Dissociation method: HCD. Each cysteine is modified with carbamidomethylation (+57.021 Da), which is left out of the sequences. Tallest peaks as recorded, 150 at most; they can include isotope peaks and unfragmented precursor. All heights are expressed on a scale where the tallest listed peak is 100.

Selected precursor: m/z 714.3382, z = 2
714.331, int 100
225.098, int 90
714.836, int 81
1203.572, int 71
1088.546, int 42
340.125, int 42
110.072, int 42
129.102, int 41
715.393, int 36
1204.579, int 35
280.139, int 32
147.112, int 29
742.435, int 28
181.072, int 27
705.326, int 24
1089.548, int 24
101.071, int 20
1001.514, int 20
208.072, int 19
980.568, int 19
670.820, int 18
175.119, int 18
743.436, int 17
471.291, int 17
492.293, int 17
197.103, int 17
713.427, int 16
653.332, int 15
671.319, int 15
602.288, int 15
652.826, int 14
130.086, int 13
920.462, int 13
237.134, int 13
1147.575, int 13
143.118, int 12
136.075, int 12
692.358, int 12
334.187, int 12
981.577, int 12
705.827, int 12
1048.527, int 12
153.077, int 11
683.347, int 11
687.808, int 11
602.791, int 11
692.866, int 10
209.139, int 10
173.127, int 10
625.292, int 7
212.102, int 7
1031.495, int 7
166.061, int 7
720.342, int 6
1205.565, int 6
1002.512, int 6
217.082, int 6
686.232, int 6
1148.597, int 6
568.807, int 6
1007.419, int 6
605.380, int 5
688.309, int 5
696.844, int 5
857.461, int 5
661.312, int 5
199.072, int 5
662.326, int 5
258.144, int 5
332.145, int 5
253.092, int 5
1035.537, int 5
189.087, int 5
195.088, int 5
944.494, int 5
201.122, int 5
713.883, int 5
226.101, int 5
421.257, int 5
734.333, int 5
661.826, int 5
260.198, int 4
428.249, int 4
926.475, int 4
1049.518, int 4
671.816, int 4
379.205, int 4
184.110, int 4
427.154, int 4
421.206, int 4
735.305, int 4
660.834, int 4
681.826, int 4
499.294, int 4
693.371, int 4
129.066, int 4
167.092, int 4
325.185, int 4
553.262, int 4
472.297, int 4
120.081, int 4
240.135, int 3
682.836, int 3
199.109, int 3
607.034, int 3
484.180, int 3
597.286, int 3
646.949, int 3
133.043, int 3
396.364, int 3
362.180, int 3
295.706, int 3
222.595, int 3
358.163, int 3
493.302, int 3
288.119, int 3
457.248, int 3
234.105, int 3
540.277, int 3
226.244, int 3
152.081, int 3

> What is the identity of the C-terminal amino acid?
Arginine, R.

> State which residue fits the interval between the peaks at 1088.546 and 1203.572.
Gap: 115.026 | Match: aspartate (D) | Residue mass: 115.027

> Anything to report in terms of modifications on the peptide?
No modifications to list.

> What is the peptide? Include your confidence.
SHDSGSDHLAFVR 0.99

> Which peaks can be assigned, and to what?
714.331  precursor²⁺
225.098  b2
714.836  precursor²⁺ 13C
1203.572  y11
1088.546  y10
340.125  b3
110.072  immonium H
1204.579  y11 13C
742.435  y6
705.326  precursor-H2O²⁺
1089.548  y10 13C
1001.514  y9
670.820  y12²⁺
175.119  y1
743.436  y6 13C
492.293  y4
197.103  a2
671.319  y12²⁺ 13C
602.288  y11²⁺
705.827  precursor-H2O²⁺ 13C
602.791  y11²⁺ 13C
1002.512  y9 13C
686.232  b7
1007.419  b10
605.380  y5
857.461  y7
253.092  int. HD
944.494  y8
226.101  b2 13C
421.257  y3
926.475  y8-H2O
671.816  y12²⁺ 13C2
427.154  b4
120.081  immonium F
484.180  b5